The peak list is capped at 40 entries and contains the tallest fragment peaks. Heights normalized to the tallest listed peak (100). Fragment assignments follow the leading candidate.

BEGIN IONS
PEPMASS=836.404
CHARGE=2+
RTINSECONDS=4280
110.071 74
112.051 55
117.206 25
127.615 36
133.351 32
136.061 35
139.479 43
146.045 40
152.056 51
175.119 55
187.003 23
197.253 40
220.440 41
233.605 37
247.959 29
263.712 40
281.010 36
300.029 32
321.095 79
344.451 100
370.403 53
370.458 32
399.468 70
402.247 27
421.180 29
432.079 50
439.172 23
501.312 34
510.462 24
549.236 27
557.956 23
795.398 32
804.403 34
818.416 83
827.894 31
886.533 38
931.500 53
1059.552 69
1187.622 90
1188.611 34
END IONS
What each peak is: 1187.622 -> y10, 818.416 -> y7, 110.071 -> immonium H, 1059.552 -> y9, 175.119 -> y1, 931.500 -> y8, 501.312 -> y4, 804.403 -> parent-CH4SO^2+, 827.894 -> parent-NH3^2+, 421.180 -> b4-CH4SO, 549.236 -> b5-CH4SO, 402.247 -> y3
Call: EM[Oxidation]AHQQIGMEVLNR (confidence 0.98)
Modified residues: oxidation on M2
Elemental formula: C68H114N22O23S2
Theoretical neutral mass: 1670.7869 Da
Matched intensity: 34%
Cleavages seen: 7 of 13
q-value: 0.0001
Measured neutral mass: 1670.793 Da
Stretches of unproven order: E1-H4, G8-E10, L12-N13

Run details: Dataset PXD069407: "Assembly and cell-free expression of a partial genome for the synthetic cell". Experimental condition: material: cell-free expression reaction (PURE system); time: 16 h at 37 °C; extract: tryptic digest. The peptides result from digestion with trypsin. Source instrument: Q Exactive.